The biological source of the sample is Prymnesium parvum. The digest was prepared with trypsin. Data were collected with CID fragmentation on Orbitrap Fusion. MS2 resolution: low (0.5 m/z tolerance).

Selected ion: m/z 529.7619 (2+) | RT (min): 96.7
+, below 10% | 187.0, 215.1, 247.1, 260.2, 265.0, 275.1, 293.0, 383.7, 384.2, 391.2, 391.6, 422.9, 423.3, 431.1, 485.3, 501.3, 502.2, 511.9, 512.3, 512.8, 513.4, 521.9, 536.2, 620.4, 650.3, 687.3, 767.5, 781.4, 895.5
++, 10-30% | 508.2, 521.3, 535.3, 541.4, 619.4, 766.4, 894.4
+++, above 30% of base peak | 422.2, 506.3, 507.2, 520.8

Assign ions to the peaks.
y2 (260.2), b2-18 (275.1), b2 (293.0), y6(2+) (383.7), y3 (391.2), b3-18 (422.2), y4 (506.3), precursor-18(2+) (520.8), b4-18 (535.3), b4-18 isotope (536.2), y5 (619.4), y5 isotope (620.4), b5-18 (650.3), y6 (766.4), y6 isotope (767.5), b6-18 (781.4), b7-18 (894.4), b7-18 isotope (895.5)

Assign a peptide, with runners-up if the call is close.
EYFIDMIK
Conf.: 0.99

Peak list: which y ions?
y2, y3, y4, y5 and y6.